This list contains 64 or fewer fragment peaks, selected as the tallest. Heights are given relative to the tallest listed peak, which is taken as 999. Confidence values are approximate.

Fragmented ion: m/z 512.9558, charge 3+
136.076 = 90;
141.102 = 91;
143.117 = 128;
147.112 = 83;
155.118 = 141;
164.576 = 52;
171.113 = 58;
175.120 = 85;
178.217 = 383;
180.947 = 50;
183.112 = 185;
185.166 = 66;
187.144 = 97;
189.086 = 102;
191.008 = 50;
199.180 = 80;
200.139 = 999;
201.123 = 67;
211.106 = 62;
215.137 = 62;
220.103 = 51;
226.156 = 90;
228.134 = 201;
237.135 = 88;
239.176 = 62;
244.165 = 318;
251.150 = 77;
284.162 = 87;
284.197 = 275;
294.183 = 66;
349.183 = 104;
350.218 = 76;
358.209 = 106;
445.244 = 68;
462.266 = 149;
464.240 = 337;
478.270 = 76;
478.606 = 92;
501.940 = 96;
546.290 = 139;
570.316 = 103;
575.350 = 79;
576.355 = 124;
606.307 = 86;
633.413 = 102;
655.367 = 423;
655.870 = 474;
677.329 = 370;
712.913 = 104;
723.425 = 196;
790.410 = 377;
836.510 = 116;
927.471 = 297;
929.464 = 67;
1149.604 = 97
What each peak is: 143.12 is int. LG-CO, 147.11 is y1, 171.11 is int. LG, 189.09 is int. TS, 200.14 is a2, 211.11 is b2-NH3, 226.16 is y2-H2O, 228.13 is b2, 237.14 is int. VH, 244.17 is y2, 251.15 is int. HL, 284.20 is int. LGL, 350.22 is int. LVH, 358.21 is y3, 445.24 is y4, 464.24 is y8++, 546.29 is y5, 570.32 is y10++, 655.37 is y12++, 655.87 is y12++ 13C, 677.33 is y6, 790.41 is y7, 927.47 is y8
ID: NLGLLVHLMTSNPK
Confidence: near certain, 99%
Formula: C68H117N19O19S | Theoretical neutral mass: 1535.8494 Da | Precursor mass error: -2.5 ppm | Intensity explained: 62% | Protein: ATP-binding cassette sub-family A member 2 (ABCA2, Q9BZC7) | Protein positions: 445-458 | Stretches of unproven order: N1-L2, G3-L4, L5-V6

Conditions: Origin (species): Homo sapiens. Sample conditions: material: retinal pigment epithelium, organelle-enriched fraction; clinical group: early AMD (Minnesota Grading System stage 2). Protease used: trypsin. Which instrument? Orbitrap Fusion Lumos.